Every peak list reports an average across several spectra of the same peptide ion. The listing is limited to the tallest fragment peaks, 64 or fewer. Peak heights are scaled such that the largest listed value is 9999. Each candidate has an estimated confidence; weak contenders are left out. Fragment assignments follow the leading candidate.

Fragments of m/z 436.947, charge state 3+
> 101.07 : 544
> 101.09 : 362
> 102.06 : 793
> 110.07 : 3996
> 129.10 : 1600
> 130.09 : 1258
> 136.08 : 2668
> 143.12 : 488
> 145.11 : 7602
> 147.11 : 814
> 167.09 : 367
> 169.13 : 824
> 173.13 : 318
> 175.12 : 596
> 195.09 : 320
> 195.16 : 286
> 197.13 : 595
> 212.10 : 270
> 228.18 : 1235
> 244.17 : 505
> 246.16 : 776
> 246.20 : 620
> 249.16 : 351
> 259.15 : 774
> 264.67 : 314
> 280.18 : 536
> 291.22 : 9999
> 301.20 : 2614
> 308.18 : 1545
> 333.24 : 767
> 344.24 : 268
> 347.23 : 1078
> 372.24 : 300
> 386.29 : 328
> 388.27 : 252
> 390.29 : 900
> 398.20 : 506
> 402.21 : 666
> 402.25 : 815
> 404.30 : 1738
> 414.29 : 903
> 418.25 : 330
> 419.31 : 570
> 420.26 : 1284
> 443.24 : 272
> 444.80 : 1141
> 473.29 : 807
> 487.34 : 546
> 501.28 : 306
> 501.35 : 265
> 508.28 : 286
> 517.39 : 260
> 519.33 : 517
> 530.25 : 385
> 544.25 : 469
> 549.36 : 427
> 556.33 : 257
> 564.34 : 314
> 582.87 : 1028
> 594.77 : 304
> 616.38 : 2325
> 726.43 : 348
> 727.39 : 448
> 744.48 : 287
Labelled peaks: 291.22 y(1), 145.11 cleaved tag, 136.08 immonium Y, 616.38 y(4), 308.18 b(1), 420.26 y(2), 444.80 y(5)(2+), 347.23 b(3)(2+), 402.25 y(2)-H2O, 102.06 immonium E, 280.18 a(1), 519.33 y(3)
Top candidate: [iTRAQ4plex]-YIK[iTRAQ4plex]PVEK[iTRAQ4plex] (secure, 99%)
Mods: an iTRAQ 4-plex tag on the N-terminus, an iTRAQ 4-plex tag on K3 and an iTRAQ 4-plex tag on K7; Share of listed intensity explained: 47%

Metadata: The material is from Plasmodium falciparum. Method used for fragmentation: HCD.